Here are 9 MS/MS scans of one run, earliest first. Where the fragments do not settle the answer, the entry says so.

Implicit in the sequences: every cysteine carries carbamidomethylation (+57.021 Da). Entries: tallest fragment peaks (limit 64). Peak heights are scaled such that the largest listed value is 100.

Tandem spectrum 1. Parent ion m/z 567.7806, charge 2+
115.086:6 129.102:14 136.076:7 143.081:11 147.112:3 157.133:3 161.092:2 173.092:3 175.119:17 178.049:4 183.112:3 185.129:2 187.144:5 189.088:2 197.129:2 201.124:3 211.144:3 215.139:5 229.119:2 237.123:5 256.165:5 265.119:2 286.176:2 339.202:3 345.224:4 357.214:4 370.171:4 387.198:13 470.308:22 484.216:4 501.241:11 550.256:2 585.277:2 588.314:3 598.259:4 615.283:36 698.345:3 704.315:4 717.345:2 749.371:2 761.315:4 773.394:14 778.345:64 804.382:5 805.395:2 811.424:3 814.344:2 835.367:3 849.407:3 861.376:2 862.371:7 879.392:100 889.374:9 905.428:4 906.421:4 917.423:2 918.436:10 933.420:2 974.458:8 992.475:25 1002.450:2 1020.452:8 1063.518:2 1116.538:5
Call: AALTYNNPDR
Confidence in the match: 99%
Modifications: none
Share of listed intensity explained: 69%
Source protein: Uncharacterized protein (g.24733, A0A1B6GIP3)
Residues whose order the peaks leave open: P8-D9
Peak assignments: a2 = 115.086; imm(Y) = 136.076; b2 = 143.081; internal AL-CO = 157.133; y1 = 175.119; internal AL = 185.129; internal LT-CO = 187.144; internal LT-H2O = 197.129; internal LT = 215.139; internal TY-CO = 237.123; b3 = 256.165; internal TY = 265.119; internal ALT = 286.176; b4-H2O = 339.202; b4 = 357.214; y3-NH3 = 370.171; y3 = 387.198; y4-NH3 = 484.216; y4 = 501.241; y5-NH3 = 598.259; y5 = 615.283; y6-NH3 = 761.315; y6 = 778.345; y7-H2O = 861.376; y7-NH3 = 862.371; y7 = 879.392; y8-H2O = 974.458; y8 = 992.475; y9 = 1063.518

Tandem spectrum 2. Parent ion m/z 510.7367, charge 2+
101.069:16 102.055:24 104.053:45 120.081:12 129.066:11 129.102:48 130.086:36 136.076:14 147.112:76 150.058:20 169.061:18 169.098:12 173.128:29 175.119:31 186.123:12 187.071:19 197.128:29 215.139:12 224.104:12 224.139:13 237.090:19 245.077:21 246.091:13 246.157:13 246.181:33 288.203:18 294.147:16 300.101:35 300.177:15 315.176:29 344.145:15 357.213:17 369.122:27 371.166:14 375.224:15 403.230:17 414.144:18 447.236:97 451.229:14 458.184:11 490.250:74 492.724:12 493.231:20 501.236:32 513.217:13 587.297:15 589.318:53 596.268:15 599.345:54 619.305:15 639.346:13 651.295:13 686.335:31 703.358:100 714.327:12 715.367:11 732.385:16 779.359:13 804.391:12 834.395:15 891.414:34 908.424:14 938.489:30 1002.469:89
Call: EGMNVDEVK
Confidence in the match: 99%
Modifications: none
Share of listed intensity explained: 44%
Source protein: Proteasome subunit beta (g.29147, A0A1B6EJL9)
Residues whose order the peaks leave open: none
Peak assignments: a1 = 102.055; imm(M) = 104.053; y1-H2O = 129.102; y1-NH3 = 130.086; y1 = 147.112; b2-H2O = 169.061; b2 = 187.071; y2 = 246.181; b3-H2O = 300.101; internal VDE = 344.145; y3-H2O = 357.213; y3 = 375.224; b4-H2O = 414.144; internal NVDE = 458.184; y4 = 490.250; b5-H2O = 513.217; y5 = 589.318; y6-NH3 = 686.335; y6 = 703.358; y7 = 834.395; y8 = 891.414

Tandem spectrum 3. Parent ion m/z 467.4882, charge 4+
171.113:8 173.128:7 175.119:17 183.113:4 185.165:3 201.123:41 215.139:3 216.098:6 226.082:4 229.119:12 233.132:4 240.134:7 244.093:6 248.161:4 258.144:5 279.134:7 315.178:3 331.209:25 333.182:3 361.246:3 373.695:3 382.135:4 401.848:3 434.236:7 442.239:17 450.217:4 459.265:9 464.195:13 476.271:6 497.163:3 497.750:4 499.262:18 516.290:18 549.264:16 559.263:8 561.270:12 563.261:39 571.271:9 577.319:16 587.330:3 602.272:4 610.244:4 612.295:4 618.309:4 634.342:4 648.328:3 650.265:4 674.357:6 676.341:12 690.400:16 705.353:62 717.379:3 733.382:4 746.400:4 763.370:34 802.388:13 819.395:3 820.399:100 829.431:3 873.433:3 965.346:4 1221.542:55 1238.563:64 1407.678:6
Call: KKQEDIDHEDIGQGVR
Confidence in the match: 90%
Modifications: none
Share of listed intensity explained: 35%
Residues whose order the peaks leave open: K1-I6, D7-H8, E9-D10, G14-V15
Peak assignments: y1 = 175.119; y3 = 331.209; internal DHE = 382.135; y4-NH3 = 442.239; y4 = 459.265; internal DHED = 497.163; b8 2+ = 497.750; y5-NH3 = 499.262; y5 = 516.290; y10 2+ = 563.261; b5-NH3 = 612.295; y8 = 873.433; b10-NH3 = 1221.542; b10 = 1238.563

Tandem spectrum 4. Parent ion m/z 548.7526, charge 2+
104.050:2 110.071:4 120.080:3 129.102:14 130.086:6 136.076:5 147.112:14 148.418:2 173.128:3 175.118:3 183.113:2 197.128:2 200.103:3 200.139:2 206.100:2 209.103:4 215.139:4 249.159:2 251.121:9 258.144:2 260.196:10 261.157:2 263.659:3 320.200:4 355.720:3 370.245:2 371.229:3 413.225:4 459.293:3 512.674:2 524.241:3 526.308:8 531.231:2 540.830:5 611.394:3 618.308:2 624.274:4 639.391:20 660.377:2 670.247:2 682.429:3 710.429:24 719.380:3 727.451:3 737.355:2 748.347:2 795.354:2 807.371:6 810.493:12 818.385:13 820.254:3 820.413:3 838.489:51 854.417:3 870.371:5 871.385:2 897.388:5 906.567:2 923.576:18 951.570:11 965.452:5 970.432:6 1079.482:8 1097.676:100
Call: MFAENEDLK
Confidence in the match: 90%
Modifications: none
Share of listed intensity explained: 16%
Source protein: LTD domain-containing protein (g.39351, A0A1B6EN38)
Residues whose order the peaks leave open: A3-E4, N5-D7
Peak assignments: imm(F) = 120.080; y1-H2O = 129.102; y1-NH3 = 130.086; y1 = 147.112; a2 = 251.121; y2 = 260.196; y5 = 618.308; y7 = 818.385; y8 = 965.452

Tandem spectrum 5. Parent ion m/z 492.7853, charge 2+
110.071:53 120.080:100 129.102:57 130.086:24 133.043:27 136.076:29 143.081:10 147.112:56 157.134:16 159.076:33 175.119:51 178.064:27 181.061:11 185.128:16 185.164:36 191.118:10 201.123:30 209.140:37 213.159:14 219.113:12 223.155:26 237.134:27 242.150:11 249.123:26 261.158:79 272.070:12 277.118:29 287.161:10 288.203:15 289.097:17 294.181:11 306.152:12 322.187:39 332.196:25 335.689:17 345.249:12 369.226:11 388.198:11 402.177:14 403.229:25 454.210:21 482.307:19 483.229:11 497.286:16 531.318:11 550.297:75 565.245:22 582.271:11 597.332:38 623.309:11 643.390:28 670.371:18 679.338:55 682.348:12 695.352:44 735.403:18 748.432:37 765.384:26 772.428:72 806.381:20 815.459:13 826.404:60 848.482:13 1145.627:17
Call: HVLFINNK
Confidence in the match: 95%
Modifications: none
Share of listed intensity explained: 28%
Residues whose order the peaks leave open: H1-V2, L3-F4, I5-N6
Peak assignments: imm(H) = 110.071; imm(F) = 120.080; y1-H2O = 129.102; y1-NH3 = 130.086; y1 = 147.112; a2 = 209.140; b2 = 237.134; y2 = 261.158; b4 = 497.286; y6 = 748.432

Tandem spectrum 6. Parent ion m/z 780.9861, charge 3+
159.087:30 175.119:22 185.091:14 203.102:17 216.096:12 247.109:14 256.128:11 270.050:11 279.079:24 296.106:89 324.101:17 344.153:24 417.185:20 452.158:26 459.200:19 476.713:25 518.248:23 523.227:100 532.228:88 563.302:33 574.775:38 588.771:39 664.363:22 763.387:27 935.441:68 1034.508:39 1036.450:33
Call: CYQCNAEDEHVCTLNNWK
Confidence in the match: 60%
Not ruled out: none of these (prob. 40%)
Peak assignments: a2 = 296.106; b2 = 324.101; b3 = 452.158; y7 = 935.441; y8 = 1034.508

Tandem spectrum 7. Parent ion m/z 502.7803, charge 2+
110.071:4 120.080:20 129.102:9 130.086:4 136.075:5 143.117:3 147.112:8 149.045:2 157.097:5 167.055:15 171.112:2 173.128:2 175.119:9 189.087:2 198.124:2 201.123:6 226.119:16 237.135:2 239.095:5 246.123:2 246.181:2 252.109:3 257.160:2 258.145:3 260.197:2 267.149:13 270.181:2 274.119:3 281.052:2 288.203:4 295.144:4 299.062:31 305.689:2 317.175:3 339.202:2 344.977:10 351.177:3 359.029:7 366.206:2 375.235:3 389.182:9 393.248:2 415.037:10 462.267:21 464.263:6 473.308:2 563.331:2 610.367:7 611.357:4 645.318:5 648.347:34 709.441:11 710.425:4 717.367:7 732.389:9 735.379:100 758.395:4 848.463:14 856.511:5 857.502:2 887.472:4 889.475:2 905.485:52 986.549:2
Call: VGISWSTVR
Confidence in the match: 99%
Modifications: none
Share of listed intensity explained: 53%
Source protein: Dynein heavy chain AAA lid domain-containing protein (g.40551, A0A1B6G9M4)
Residues whose order the peaks leave open: T7-V8
Peak assignments: a2 = 129.102; internal GI-CO = 143.117; b2 = 157.097; internal GI = 171.112; internal IS-CO = 173.128; y1 = 175.119; internal ST = 189.087; internal IS = 201.123; internal SW-CO = 246.123; y2-NH3 = 257.160; internal GIS = 258.145; b3 = 270.181; internal SW = 274.119; b4-H2O = 339.202; y3 = 375.235; y4 = 462.267; y5 = 648.347; y6-H2O = 717.367; y6 = 735.379; y7 = 848.463; y8-H2O = 887.472; y8 = 905.485

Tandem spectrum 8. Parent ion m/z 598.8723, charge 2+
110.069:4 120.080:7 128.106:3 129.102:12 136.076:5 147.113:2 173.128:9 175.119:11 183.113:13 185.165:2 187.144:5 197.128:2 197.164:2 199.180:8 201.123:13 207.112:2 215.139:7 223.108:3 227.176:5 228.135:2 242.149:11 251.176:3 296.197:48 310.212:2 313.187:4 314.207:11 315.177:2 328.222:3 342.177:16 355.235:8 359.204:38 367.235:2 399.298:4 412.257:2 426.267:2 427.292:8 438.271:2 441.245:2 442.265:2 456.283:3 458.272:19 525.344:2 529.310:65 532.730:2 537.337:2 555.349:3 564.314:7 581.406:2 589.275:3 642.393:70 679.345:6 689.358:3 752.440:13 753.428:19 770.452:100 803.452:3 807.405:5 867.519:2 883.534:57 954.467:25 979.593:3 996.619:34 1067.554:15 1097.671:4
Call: VTLLQIAVPSR
Confidence in the match: 99%
Modifications: none
Share of listed intensity explained: 83%
Residues whose order the peaks leave open: P9-S10
Peak assignments: a2 = 173.128; y1 = 175.119; b2-H2O = 183.113; internal TL-CO = 187.144; internal VP = 197.128; internal LL-CO = 199.180; b2 = 201.123; internal TL = 215.139; internal LL = 227.176; internal LQ = 242.149; b3-H2O = 296.197; internal TLL-H2O = 310.212; y6-NH3 2+ = 313.187; b3 = 314.207; internal TLL = 328.222; y3-NH3 = 342.177; internal LLQ = 355.235; y3 = 359.204; a4 = 399.298; internal QIAV = 412.257; b4 = 427.292; y4-NH3 = 441.245; internal TLLQ = 456.283; y4 = 458.272; y5 = 529.310; b5-H2O = 537.337; b5 = 555.349; y6 = 642.393; y7-H2O = 752.440; y7-NH3 = 753.428; y7 = 770.452; y8 = 883.534; y9-NH3 = 979.593; y9 = 996.619; y10 = 1097.671

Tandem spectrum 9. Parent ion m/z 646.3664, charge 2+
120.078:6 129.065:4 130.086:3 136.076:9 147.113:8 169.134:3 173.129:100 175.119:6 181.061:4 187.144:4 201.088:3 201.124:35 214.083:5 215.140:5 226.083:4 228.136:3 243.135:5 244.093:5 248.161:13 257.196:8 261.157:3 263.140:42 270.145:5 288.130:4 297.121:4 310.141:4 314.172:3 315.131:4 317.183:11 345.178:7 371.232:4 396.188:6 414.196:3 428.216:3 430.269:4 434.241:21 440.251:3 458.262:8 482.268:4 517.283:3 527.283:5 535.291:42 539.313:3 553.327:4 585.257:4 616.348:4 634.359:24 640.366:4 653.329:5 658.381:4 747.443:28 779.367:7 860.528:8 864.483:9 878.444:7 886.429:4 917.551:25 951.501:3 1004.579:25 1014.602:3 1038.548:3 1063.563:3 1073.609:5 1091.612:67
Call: SLSSGLLVTWTK
Confidence in the match: 99%
Modifications: none
Share of listed intensity explained: 66%
Source protein: Phosphotransferase (g.34411, A0A1B6FZ30)
Residues whose order the peaks leave open: S1-L2
Peak assignments: y1-NH3 = 130.086; y1 = 147.113; a2 = 173.129; b2 = 201.124; y2 = 248.161; b3-H2O = 270.145; internal LSSG = 345.178; internal SGLL = 371.232; b5-H2O = 414.196; y3 = 434.241; y4-H2O = 517.283; b6-H2O = 527.283; y4 = 535.291; y5-H2O = 616.348; y5 = 634.359; b7-H2O = 640.366; b7 = 658.381; y6 = 747.443; y7 = 860.528; y8 = 917.551; y9 = 1004.579; y10-H2O = 1073.609; y10 = 1091.612

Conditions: Experimental condition: organism: Cuerna striata; material: spermatostyles (pooled from several males); extract: SDS-PAGE gel slice, in-gel tryptic digest; fraction: gel slice 3. The digesting enzyme was trypsin. Measurements were performed with Orbitrap Fusion Lumos as the instrument.